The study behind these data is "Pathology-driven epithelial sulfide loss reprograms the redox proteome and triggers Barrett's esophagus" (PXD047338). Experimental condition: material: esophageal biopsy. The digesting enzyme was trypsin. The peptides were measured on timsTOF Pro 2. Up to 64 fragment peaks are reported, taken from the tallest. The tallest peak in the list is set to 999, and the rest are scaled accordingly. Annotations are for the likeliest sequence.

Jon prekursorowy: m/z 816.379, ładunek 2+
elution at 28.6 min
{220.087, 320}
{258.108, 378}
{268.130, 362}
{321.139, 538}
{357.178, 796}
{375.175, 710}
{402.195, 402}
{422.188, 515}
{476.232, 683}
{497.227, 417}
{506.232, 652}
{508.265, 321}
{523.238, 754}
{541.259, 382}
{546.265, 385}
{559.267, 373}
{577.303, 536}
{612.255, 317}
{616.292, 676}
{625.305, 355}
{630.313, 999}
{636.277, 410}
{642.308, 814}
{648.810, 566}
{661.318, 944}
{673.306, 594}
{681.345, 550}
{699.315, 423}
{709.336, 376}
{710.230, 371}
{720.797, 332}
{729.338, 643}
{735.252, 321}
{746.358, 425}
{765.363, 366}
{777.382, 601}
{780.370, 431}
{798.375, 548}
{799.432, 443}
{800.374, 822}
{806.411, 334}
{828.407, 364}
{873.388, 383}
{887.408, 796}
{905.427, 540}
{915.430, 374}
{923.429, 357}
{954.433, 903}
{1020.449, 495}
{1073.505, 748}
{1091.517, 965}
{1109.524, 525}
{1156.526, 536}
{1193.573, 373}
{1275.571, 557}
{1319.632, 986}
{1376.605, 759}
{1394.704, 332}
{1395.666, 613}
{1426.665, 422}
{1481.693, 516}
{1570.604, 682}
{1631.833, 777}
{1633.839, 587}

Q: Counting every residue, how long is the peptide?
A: Its length is 17 residues.

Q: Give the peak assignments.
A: 321.139 (y(3)) | 422.188 (y(4)) | 523.238 (y(5)) | 709.336 (y(7)) | 780.370 (y(8)) | 954.433 (y(10)) | 1156.526 (y(12)) | 476.232 (b(5)) | 765.363 (b(8)) | 923.429 (b(10)) | 1109.524 (b(12)) | 1426.665 (y(15)-NH3) | 258.108 (b(3)-H2O) | 357.178 (b(4)-H2O) | 559.267 (b(6)-H2O) | 905.427 (b(10)-H2O) | 1091.517 (b(12)-H2O) | 1481.693 (b(16)-H2O)

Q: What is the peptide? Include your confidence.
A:
#1 STSVTTTSSASVTTTSN (prob. 0.99)

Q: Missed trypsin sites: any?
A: None were missed.

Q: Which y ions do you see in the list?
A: y3, y4, y5, y7, y8, y10 and y12.

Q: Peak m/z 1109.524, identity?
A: That's b(12) at m/z 1109.524, in other words the first 12 residues (STSVTTTSSASV), charge 1+.